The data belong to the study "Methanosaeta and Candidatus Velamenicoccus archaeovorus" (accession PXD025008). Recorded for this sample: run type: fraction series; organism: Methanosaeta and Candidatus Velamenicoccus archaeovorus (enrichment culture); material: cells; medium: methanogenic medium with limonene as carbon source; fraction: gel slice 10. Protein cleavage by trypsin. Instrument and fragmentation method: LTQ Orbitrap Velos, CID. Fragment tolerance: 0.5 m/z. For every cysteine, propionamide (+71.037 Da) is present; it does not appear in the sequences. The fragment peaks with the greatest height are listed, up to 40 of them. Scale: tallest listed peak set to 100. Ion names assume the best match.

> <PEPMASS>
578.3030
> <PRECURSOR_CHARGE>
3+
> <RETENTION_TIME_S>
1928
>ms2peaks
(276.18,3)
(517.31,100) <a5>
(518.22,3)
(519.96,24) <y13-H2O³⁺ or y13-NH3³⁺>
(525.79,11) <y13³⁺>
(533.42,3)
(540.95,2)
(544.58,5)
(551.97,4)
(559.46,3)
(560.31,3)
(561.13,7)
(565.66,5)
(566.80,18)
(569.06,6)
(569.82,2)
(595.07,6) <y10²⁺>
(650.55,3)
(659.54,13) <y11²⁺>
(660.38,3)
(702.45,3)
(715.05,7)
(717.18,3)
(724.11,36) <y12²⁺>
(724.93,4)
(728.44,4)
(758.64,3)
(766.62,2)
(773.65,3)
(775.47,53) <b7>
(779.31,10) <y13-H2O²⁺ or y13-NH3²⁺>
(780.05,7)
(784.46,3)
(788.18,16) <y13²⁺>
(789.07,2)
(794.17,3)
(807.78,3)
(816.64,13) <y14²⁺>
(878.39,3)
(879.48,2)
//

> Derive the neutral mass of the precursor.
The m/z less the proton mass (1.00728), all multiplied by 3, is 1731.887 Da.

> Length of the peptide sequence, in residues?
Its length is 15 residues.

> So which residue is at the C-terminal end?
Lysine (K).

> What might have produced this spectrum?
TGQEETEELKKELAK
Probability correct: 99%

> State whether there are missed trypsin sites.
Missed after K10 and K11; count 2.

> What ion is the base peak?
m/z: 517.31 | Ion: a5 | Description: the first 5 residues (TGQEE), charge 1+, minus CO

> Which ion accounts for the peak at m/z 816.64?
For m/z 816.64, the assignment is y14²⁺: the last 14 residues (GQEETEELKKELAK), charge 2+.